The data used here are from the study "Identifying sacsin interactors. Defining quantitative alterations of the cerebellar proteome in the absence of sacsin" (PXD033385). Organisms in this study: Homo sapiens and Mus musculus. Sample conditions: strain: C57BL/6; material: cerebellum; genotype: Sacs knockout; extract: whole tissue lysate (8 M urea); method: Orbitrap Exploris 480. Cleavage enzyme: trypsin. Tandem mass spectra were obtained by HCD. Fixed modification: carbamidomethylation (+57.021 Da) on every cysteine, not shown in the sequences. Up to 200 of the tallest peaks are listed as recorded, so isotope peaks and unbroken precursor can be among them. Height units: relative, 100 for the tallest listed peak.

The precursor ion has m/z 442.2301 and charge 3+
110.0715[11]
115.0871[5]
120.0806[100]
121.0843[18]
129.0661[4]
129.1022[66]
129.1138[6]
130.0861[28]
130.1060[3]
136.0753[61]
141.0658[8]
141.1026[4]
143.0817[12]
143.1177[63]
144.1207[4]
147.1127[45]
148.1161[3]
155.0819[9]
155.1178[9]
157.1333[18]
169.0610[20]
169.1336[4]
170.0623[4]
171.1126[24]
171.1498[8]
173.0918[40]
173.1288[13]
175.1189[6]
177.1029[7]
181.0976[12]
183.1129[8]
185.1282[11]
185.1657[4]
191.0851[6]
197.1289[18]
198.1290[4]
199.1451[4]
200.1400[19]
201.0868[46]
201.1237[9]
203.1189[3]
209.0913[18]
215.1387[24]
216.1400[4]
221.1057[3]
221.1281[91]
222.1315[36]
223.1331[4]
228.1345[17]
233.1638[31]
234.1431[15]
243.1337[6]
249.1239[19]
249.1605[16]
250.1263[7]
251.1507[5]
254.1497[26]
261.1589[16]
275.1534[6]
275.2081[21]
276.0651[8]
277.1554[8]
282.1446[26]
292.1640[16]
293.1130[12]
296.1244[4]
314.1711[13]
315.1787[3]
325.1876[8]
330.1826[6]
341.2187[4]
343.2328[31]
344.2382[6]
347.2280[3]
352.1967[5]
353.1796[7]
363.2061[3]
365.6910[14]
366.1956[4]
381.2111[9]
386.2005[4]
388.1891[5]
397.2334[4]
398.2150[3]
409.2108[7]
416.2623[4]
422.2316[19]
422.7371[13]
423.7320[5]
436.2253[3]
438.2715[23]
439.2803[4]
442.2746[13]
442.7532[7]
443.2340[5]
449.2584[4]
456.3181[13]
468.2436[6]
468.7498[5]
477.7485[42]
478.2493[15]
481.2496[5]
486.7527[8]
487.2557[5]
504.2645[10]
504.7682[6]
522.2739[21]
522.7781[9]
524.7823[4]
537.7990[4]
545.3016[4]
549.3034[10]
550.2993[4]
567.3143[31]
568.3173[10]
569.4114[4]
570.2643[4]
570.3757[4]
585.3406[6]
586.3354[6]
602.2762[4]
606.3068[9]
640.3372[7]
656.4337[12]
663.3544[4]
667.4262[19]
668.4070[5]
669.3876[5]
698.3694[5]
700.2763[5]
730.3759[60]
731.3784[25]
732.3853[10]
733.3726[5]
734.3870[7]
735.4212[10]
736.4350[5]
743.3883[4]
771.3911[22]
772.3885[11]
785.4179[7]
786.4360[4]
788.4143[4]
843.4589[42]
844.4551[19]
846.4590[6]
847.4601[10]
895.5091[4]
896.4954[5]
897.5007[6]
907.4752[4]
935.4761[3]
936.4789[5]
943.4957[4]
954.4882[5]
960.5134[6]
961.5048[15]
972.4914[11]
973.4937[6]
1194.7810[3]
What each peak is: 147.1127 [y1 +K], 275.2081 [y2 +K], 438.2715 [y3 +Y], 567.3143 [y4 +E], 730.3759 [y5 +Y], 365.6910 [y5^2+], 843.4589 [y6 +L], 422.2316 [y6^2+], 972.4914 [y7 +E], 486.7527 [y7^2+], 522.2739 [y8^2+ +A], 169.0610 [b2 +[Glu->pyro-Glu]-EG], 282.1446 [b3 +L], 353.1796 [b4 +A], 129.1022 [y1-18], 130.0861 [y1-17], 549.3034 [y4-18], 275.1534 [y4-18^2+], 954.4882 [y7-18], 477.7485 [y7-18^2+], 141.0658 [a2], 254.1497 [a3], 325.1876 [a4], 436.2253 [p-18^3+], 314.1711 [int. LAE], 136.0753 [imm(Y)], 130.1060 [y1-18 iso1], 148.1161 [y1 iso1], 170.0623 [b2 iso1], 366.1956 [y5^2+ iso1], 422.7371 [y6^2+ iso1], 478.2493 [y7-18^2+ iso1], 487.2557 [y7^2+ iso1], 522.7781 [y8^2+ iso1], 568.3173 [y4 iso1], 731.3784 [y5 iso1], 732.3853 [y5 iso2], 844.4551 [y6 iso1], 973.4937 [y7 iso1]
Likeliest peptide: [Glu->pyro-Glu]-EGLAELYEYKK - 75%